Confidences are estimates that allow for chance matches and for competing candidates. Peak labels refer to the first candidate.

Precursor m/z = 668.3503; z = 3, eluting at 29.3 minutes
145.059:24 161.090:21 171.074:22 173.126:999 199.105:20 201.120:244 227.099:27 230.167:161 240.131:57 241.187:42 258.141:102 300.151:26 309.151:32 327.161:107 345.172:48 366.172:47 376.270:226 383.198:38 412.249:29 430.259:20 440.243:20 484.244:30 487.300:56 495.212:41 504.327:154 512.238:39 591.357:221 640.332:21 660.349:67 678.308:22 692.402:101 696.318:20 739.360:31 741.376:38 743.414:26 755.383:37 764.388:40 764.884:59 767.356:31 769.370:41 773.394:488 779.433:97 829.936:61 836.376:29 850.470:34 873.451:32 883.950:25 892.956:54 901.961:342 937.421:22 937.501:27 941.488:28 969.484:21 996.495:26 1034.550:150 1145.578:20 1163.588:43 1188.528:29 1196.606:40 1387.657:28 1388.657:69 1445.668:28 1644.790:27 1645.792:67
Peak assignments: y_1 +K(tmt) (376.270); y_2 +Q (504.327); y_3 +S (591.357); y_4 +T (692.402); y_5 +S (779.433); y_6 +A (850.470); y_7 +S (937.501); y_8 +P (1034.550); y_9 +E (1163.588); y_10^2+ +R (660.349); y_12^2+ +PE (773.394); y_13^2+ +L (829.936); y_14^2+ +S (873.451); y_15^2+ +G (901.961); b_2 +SI (201.120); b_3 +G (258.141); b_4 +S (345.172); b_9 (969.484); y_2-17 (487.300); y_9-18 (1145.578); y_12-18^2+ (764.388); y_12-17^2+ (764.884); y_15-18^2+ (892.956); b_3-18 (240.131); b_4-18 (327.161); b_5-18 (440.243); a_2 (173.126); a_9 (941.488); internal GS (145.059); internal PE-28 (199.105); internal PE (227.099); internal PER (383.198); internal PERE (512.238); internal PEREPS (696.318); cleaved tag (230.167)
Match: SIGSLPEREPSASTSQK(tmt), high, 99%
PTMs: a TMT 6/10/11-plex tag on K17
Elemental formula: C81[13C]4H144N23[15N]O31
Calculated monoisotopic mass: 2002.0534 Da
Mass error: -12.1 ppm
Matched intensity: 82%
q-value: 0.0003
Protein: G protein-regulated inducer of neurite outgrowth 1 (Gprin1, Q3UNH4)
Protein positions: 665-681
Protein's organism: Mus musculus
Precursor neutral mass: 2002.029 Da

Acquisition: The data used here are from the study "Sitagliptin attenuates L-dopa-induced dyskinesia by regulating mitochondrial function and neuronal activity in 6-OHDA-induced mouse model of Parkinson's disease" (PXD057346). The biological material was derived from Mus musculus. Digestion of the proteins employed trypsin. Acquisition: HCD on Orbitrap Exploris 240.